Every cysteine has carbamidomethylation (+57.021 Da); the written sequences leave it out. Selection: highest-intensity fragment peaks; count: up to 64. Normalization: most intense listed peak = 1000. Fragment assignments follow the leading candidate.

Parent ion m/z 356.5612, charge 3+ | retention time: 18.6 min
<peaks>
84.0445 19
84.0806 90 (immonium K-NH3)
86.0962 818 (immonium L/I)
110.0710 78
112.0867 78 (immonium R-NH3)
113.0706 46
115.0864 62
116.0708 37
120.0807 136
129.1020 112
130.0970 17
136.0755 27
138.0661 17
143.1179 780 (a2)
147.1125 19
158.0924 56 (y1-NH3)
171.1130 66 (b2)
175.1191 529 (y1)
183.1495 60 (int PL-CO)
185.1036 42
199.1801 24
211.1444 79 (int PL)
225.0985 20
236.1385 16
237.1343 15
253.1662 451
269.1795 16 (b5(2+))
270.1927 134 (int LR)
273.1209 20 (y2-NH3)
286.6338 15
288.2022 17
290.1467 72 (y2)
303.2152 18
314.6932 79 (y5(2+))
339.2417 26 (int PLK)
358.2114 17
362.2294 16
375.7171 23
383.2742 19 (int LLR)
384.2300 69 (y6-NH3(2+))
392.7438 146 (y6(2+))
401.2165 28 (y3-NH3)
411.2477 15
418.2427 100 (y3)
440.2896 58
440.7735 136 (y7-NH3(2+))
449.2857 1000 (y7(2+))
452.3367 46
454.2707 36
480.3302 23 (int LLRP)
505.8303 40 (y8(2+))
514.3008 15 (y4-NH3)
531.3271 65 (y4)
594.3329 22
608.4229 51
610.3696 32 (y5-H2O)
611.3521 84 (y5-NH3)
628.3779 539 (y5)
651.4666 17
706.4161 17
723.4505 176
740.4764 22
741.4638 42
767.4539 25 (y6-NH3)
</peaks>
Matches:
  GLLRPLKDR (very strong)
Molecular formula: C47H86N16O12; Precursor mass error: +0.6 ppm; Share of listed intensity explained: 75%; Protein: Transmembrane protein (TGME49_253370, S8GTD8); Protein positions: 152-160; Species: Toxoplasma gondii; Order not shown by the fragments: none

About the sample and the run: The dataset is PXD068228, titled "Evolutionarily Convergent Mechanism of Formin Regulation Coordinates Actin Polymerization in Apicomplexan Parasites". Organism: Toxoplasma gondii ME49. Experimental condition: strain: ME49; extract: in-gel tryptic digest. The peptides come from proteins digested with trypsin. Recorded on Orbitrap Eclipse.